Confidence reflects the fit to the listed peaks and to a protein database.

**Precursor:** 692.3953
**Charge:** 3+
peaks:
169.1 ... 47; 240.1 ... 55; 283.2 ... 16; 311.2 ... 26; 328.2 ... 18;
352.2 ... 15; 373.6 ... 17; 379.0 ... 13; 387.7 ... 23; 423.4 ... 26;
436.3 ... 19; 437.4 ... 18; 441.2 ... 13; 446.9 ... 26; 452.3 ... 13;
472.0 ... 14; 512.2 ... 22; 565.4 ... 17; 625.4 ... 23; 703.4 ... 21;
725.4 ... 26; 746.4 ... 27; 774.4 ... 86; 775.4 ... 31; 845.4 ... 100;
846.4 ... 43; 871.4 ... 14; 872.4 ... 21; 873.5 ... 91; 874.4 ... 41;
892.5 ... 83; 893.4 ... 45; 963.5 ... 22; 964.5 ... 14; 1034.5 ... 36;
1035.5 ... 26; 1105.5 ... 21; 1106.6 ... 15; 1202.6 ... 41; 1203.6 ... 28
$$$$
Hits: no peptide assigned

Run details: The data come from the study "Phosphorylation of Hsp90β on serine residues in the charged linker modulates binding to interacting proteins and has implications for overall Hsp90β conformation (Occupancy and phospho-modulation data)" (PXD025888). Species of origin: Homo sapiens. The instrument in this experiment was Orbitrap Fusion. Expect fragment mass errors of up to 0.5 m/z.